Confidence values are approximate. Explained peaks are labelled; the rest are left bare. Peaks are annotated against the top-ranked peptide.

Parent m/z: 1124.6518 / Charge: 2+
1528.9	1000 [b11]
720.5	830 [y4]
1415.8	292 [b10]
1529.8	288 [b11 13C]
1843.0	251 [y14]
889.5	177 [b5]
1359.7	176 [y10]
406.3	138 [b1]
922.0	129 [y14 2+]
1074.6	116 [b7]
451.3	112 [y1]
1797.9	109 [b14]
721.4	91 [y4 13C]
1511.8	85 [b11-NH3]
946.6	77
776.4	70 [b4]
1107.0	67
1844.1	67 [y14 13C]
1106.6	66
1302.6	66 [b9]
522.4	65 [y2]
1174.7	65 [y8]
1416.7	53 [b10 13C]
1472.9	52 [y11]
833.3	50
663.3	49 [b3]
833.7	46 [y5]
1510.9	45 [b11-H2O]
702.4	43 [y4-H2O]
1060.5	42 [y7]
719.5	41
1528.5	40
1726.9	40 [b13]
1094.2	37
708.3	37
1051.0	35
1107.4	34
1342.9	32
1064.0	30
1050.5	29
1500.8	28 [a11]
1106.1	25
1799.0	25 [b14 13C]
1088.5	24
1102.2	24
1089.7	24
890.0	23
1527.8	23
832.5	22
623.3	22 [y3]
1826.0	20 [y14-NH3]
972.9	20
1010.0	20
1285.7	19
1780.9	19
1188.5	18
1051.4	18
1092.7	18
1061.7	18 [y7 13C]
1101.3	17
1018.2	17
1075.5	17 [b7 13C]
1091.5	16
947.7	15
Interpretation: (tmtpro)-TPC(cam)LLGQNNLLPTAK(tmtpro) (confident)
PTMs: a TMTpro tag on the N-terminus, carbamidomethylation on C3 and a TMTpro tag on K15
Calculated mass: 2247.2906 Da
Mass error: -0.7 ppm
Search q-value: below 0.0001
From protein: Putative secreted protein (KY5_4588, A0A291QDM0)
Position in protein: 220-234
Measured neutral mass: 2247.289 Da
Stretches of unproven order: P2-C3, G6-Q7

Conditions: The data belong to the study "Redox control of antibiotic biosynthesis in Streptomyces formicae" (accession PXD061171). The sample was taken from Streptomyces formicae. The sample: material: whole-cell biomass; medium: SFM agar; time: 5 days growth. The peptides come from proteins digested with trypsin. Instrument: Orbitrap Eclipse; fragmentation: CID. Fragment masses are of low resolution, good to about 0.5 m/z.